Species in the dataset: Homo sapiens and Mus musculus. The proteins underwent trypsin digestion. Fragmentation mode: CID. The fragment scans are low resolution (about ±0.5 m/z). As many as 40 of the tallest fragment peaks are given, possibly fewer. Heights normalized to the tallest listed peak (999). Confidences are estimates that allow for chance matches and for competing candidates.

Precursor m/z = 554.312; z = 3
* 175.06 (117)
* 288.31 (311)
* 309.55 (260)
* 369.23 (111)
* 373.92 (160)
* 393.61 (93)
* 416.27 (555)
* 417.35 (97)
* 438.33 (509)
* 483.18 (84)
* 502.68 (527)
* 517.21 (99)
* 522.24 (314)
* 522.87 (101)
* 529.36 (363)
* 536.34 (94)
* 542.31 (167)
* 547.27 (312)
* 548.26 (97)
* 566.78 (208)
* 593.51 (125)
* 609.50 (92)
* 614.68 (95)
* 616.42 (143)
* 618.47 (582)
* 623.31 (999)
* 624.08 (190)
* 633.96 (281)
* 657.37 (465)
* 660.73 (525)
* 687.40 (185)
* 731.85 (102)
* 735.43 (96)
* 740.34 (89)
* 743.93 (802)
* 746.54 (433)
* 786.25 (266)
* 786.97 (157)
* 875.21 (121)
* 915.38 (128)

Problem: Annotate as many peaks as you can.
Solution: 175.06 = y1, 288.31 = y2, 416.27 = y3, 529.36 = y4, 657.37 = y5, 393.61 = y6^2, 915.38 = y7, 522.24 = y8^2, 547.27 = b3, 618.47 = b4, 746.54 = b5, 373.92 = b5^2, 438.33 = b6^2, 502.68 = b7^2, 566.78 = b8^2, 623.31 = b9^2, 687.40 = b10^2, 743.93 = b11^2, 614.68 = y10^2 or b9-H2O^2, 417.35 = y3 iso1, 548.26 = b3 iso1

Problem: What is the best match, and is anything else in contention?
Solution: (+229.16)-GFLAQEEQLQLR
ID confidence: very strong, 99%
Other candidates: none in contention

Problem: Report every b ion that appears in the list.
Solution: b3, b4, b5, b6, b7, b8, b9, b10 and b11.

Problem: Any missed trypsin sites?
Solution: Zero missed sites.

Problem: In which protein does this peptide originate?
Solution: E3 ubiquitin-protein ligase TRIM58 (Trim58, Q5NCC9, Mus musculus), residues 190 to 201.

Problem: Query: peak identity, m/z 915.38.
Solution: The peak at m/z 915.38 belongs to y7, i.e. the last 7 residues (EEQLQLR), charge 1+.